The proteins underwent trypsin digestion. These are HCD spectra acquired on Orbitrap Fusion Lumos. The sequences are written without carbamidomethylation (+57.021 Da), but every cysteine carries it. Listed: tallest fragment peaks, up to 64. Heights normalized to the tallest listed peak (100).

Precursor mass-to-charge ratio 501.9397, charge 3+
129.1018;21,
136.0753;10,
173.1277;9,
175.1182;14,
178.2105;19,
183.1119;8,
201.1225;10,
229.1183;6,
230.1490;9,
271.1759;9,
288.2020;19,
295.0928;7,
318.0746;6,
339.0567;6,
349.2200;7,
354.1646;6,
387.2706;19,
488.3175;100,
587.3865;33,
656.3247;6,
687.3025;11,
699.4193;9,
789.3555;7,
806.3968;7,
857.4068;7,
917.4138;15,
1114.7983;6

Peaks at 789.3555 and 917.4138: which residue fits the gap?
The match is glutamine (Q): gap 128.0583, residue mass 128.0586.

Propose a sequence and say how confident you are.
TKDLTDDQVTVLR
ID confidence: 98%

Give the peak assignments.
- y1, 175.12
- y2, 288.20
- y3, 387.27
- y4, 488.32
- y5, 587.39
- b2, 230.15
- b7, 789.36
- b8, 917.41
- y2-NH3, 271.18
- y6-H2O(2+), 349.22
- b6-H2O, 656.32
- internal VT-CO, 173.13
- internal VT-H2O, 183.11
- internal VT, 201.12
- internal DL, 229.12

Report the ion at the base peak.
Peak m/z 488.3175 -> y4: the last 4 residues (TVLR), charge 1+.

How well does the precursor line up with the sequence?
Calc. m/z 501.9386, error +2.1 ppm.

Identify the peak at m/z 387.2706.
That peak, m/z 387.2706, is y3: the last 3 residues (VLR), charge 1+.